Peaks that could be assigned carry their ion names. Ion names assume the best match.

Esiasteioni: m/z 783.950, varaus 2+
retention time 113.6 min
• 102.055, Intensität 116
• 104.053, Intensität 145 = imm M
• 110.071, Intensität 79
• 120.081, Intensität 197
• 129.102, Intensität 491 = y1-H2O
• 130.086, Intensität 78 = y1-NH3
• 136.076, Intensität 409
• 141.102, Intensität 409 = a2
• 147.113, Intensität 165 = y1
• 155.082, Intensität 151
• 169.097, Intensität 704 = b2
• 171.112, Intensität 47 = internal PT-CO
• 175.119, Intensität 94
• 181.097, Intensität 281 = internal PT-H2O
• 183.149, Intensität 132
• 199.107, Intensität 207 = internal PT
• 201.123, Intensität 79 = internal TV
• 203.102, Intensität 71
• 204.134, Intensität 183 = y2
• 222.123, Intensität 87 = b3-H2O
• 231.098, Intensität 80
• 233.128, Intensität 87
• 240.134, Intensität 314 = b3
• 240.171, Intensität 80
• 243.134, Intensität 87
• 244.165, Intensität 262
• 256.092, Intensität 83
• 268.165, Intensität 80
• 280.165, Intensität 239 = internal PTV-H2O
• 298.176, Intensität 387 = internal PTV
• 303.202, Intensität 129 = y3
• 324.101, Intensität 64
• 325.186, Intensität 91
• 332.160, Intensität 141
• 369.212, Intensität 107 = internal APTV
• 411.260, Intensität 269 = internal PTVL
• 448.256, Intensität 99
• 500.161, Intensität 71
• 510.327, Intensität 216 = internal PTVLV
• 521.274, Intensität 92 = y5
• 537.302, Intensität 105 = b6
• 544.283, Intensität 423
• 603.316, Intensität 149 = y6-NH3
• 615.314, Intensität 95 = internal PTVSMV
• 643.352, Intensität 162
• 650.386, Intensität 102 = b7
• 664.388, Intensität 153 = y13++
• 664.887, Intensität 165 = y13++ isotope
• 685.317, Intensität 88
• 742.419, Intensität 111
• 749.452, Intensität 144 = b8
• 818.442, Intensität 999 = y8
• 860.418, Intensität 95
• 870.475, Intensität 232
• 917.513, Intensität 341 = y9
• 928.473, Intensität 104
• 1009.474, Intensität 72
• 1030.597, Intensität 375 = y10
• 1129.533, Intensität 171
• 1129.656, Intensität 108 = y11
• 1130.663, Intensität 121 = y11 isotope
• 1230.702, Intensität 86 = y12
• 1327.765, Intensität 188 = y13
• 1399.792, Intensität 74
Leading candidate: APAPTVLVPTVSMVGK [0.99]
Modifications: none
Formula: C71H123N17O20S
Protein's organism: Homo sapiens
Order taken from the database: A1-P2, P9-V11, S12-M13

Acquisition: The specimen is from Homo sapiens. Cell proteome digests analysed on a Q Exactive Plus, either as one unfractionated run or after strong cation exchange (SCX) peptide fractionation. Sample conditions: method: strong cation exchange fractionation; extract: strong cation exchange peptide fraction; fraction: SCX fraction 3. The method of fragmentation was HCD.